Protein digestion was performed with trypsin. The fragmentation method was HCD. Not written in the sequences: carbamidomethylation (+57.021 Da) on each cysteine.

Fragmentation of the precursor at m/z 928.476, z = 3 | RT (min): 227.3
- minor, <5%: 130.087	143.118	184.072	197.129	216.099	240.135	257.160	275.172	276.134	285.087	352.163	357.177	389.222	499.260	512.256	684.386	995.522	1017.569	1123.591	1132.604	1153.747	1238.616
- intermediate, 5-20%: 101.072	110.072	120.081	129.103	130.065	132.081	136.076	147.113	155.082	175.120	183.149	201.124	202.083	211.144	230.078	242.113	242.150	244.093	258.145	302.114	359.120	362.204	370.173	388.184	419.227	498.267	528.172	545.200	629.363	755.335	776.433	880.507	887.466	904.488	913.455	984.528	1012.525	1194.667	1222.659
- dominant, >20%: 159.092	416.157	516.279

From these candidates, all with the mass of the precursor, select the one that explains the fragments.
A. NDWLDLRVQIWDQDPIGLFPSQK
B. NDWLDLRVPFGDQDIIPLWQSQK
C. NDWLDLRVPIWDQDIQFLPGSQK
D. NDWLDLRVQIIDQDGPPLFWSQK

Choice C, NDWLDLRVPIWDQDIQFLPGSQK. b and y ions that find a matching peak: 8 for A, 7 for B, 15 for C and 7 for D.

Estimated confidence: 99%
Peak assignments: 147.113 [y1+], 275.172 [y2+], 362.204 [y3+], 419.227 [y4+], 516.279 [y5+], 629.363 [y6+], 776.433 [y7+], 904.488 [y8+], 1017.569 [y9+], 1132.604 [y10+], 230.078 [b2+], 416.157 [b3+], 913.455 [b7+], 1012.525 [b8+], 1222.659 [b10+], 129.103 [y1-H2O+], 130.087 [y1-NH3+], 257.160 [y2-H2O+], 258.145 [y2-NH3+], 498.267 [y5-H2O+], 887.466 [y8-NH3+], 202.083 [a2+], 984.528 [a8+], 1194.667 [a10+], 155.082 [internal-PG], 183.149 [internal-PI-CO], 197.129 [internal-VP], 211.144 [internal-PI], 216.099 [internal-SQ], 242.113 [internal-PGS], 242.150 [internal-IQ], 244.093 [internal-DQ], 276.134 [internal-QF], 302.114 [internal-DW], 357.177 [internal-QDI], 359.120 [internal-DQD], 370.173 [internal-PGSQ], 545.200 [internal-WDQD], 755.335 [internal-PIWDQD], 101.072 [Imm-Q], 120.081 [Imm-F], 159.092 [Imm-W]